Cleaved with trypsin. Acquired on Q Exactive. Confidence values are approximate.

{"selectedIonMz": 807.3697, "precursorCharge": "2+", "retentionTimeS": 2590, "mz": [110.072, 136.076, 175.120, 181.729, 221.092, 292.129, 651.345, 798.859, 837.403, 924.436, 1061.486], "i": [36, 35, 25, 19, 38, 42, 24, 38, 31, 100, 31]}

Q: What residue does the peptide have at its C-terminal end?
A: R = arginine.

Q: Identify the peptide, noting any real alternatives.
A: GYAFNHSADFETVR 99%

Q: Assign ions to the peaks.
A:
924.436  y(8)
292.129  b(3)
221.092  b(2)
798.859  parent-17(2+)
110.072  imm. H
136.076  imm. Y
837.403  y(7)
1061.486  y(9)
175.120  y(1)
651.345  y(5)

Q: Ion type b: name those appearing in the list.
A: b2 and b3.

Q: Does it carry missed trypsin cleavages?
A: Count: 0.

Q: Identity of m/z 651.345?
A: That peak, m/z 651.345, is y(5): the last 5 residues (FETVR), charge 1+.